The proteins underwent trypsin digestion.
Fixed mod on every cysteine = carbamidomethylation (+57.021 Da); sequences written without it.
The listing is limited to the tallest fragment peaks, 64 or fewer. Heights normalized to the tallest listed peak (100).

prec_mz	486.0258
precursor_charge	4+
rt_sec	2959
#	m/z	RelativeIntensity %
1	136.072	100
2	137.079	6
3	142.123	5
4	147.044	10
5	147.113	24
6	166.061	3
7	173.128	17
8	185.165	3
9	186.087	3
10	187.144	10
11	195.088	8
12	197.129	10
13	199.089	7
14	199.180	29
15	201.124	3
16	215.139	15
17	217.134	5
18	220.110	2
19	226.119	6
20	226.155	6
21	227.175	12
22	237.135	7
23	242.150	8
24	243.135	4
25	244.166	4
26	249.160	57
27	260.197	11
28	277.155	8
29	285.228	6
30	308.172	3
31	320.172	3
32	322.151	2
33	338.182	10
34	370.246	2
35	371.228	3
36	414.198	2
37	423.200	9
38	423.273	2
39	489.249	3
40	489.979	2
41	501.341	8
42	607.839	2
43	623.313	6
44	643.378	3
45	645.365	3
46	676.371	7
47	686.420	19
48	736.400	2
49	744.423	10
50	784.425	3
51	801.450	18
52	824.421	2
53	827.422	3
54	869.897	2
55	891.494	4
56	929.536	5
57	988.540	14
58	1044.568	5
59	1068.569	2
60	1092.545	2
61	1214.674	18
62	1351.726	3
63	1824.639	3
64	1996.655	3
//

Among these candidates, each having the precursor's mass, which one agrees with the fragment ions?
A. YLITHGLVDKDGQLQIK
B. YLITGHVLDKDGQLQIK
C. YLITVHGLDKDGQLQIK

Choose C, YLITVHGLDKDGQLQIK.

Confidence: 99%
Fragment ions: 147.11 [y1]; 249.16 [a2]; 260.20 [y2]; 277.16 [b2]; 308.17 [int(HGL)]; 320.17 [int(TVH-18)]; 338.18 [int(TVH)]; 370.25 [y3-18]; 371.23 [y3-17]; 414.20 [int(DGQL)]; 423.20 [int(HGLD)]; 501.34 [y4]; 607.84 [y11(2+)]; 676.37 [y12(2+)]; 686.42 [y6]; 801.45 [y7]; 929.54 [y8]; 1044.57 [y9]; 1214.67 [y11]; 1351.73 [y12]
Likely also present: ILEIPFTSSPKPK, 3+, precursor 486.29. Ions: 227.18 [b2]; 244.17 [y2]; 643.38 [y6]; 744.42 [y7]; 891.49 [y8]; 988.54 [b9]